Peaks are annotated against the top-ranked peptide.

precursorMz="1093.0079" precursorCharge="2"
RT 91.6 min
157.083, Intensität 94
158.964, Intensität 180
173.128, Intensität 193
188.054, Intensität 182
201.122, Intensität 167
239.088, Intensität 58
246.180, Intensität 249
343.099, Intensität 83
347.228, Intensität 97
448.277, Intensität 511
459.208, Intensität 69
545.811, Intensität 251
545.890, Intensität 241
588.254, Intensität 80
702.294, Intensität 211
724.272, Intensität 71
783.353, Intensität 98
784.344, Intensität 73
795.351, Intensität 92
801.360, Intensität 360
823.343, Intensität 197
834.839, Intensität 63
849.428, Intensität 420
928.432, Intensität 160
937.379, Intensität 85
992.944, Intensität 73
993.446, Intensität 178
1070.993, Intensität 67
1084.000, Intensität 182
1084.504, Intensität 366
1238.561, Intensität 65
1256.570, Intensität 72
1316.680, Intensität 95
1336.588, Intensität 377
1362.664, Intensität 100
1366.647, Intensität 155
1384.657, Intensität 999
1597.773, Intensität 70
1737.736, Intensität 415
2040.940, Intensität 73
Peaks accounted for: y(14) at 1384.657, y(4) at 448.277, y(9) at 849.428, b(17) at 1737.736, b(12) at 1336.588, prec-NH3^2 at 1084.504, b(7) at 801.360, y(2) at 246.180, b(6) at 702.294, a(2) at 173.128, prec-H2O^2 at 1084.000, b(2) at 201.122, y(18)^2 at 928.432, y(14)-H2O at 1366.647, b(7)-H2O at 783.353, y(3) at 347.228, b(5) at 588.254, y(19)^2 at 992.944, b(7)-NH3 at 784.344, y(16) at 1597.773, b(4) at 459.208
Ranked matches:
#1 SIEEENVPTTVDSGAADTTVK and a sodium ion in place of a proton (+21.982 Da), position not fixed by the fragments, fairly confident
Observed mass: 2184.001 Da

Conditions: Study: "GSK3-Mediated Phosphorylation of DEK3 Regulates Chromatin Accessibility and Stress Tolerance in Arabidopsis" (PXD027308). The sample was obtained from Arabidopsis thaliana. The sample: material: seedling nuclei; time: 10 days old; genotype: DEK3-GFP wild type; treatment: GFP immunoprecipitation; extract: anti-GFP pull-down of cross-linked nuclear extract. Peptides were generated by digestion with trypsin. Fragmentation was carried out by HCD, with Q Exactive as the instrument.